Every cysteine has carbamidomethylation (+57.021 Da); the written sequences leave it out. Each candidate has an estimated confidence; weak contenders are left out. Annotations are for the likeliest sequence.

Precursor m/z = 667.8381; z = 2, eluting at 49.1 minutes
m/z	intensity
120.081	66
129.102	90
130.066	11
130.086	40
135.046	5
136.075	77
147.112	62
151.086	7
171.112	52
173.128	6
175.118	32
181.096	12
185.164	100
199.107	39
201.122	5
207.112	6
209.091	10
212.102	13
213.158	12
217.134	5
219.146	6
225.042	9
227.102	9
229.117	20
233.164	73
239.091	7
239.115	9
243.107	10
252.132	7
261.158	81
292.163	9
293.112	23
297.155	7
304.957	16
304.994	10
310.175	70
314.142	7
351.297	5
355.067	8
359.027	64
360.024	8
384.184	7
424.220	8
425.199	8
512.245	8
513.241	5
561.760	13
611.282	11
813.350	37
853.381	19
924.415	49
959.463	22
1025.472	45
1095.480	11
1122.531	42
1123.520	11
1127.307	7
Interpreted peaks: y_1 = 147.112; y_2 = 310.175; y_3 = 425.199; y_4 = 611.282; y_6 = 853.381; y_7 = 924.415; y_8 = 1025.472; y_8^2+ = 513.241; y_9 = 1122.531; y_9^2+ = 561.760; b_2 = 213.158; y_1-H2O = 129.102; y_1-NH3 = 130.086; y_2-H2O = 292.163; a_2 = 185.164; int ANQ = 314.142; int PTAN = 384.184; int PTANQ = 512.245; immonium Y = 136.075
Best hit: VIPTANQWDYK
Estimated probability: 0.99
Mods: none | Calculated monoisotopic mass: 1333.6667 Da | Error: -3.7 ppm | Share of listed intensity explained: 48% | Bonds covered: 8 of 10 | Protein match: Inositol 1,4,5-trisphosphate-gated calcium channel ITPR3 (Itpr3, P70227) | Protein's organism: Mus musculus

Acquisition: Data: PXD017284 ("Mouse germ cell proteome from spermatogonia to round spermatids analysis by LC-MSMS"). The sample was obtained from Mus musculus. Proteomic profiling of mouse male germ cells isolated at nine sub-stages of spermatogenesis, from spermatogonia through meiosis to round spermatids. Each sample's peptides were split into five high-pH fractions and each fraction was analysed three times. The sample: material: male germ cells; fraction: fraction 3. The protease here was trypsin. Fragmentation was carried out by HCD, with Q Exactive HF as the instrument.